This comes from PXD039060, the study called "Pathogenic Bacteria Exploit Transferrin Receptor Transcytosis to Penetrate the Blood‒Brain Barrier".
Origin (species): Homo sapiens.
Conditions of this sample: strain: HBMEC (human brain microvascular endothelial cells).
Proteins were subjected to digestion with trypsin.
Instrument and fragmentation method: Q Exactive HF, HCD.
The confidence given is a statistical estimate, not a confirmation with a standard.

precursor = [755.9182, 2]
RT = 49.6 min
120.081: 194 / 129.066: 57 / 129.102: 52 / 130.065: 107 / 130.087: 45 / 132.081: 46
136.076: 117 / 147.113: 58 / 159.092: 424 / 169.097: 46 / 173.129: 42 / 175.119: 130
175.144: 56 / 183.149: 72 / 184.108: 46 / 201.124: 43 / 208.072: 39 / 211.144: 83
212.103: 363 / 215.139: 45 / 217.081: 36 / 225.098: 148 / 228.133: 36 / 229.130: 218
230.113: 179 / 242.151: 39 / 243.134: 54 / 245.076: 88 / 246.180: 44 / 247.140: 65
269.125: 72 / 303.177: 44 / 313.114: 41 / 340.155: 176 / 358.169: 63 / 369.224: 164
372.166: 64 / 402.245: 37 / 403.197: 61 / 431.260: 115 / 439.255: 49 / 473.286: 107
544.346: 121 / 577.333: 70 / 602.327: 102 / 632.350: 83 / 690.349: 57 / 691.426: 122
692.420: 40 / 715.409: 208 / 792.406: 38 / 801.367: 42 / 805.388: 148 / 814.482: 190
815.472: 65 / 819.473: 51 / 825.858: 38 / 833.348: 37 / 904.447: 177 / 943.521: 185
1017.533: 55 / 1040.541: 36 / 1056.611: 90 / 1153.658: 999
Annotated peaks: {"y1 +R": 175.12, "y2 +Q": 303.18, "y3 +V": 402.25, "y4 +A": 473.29, "y5 +E": 602.33, "y6 +L": 715.41, "y7 +V": 814.48, "y8 +E": 943.52, "y9 +L": 1056.61, "y10 +P": 1153.66, "y10++": 577.33, "b2 +AG": 129.07, "b3 +T": 230.11, "b4 +Q": 358.17, "y11-H2O++": 632.35, "b3-H2O": 212.10, "int. PL-CO": 183.15, "int. PL": 211.14, "int. LE-CO": 215.14, "int. VQ": 228.13, "int. LE": 243.13, "int. PLEV": 439.26}
Peptide matches:
* AGTQPLEVLEAVQR [0.99]
Modifications: none
Molecular formula: C65H111N19O22
Theoretical neutral mass: 1509.8151 Da
Precursor mass error: +4.5 ppm
Explained intensity: 47%
From protein: Ubiquitin-like modifier-activating enzyme 1 (UBA1, P22314)
Protein positions: 680-693
Precursor neutral mass: 1509.822 Da
Termini: one end was not made by the enzyme
Residues whose order the peaks leave open: A1-G2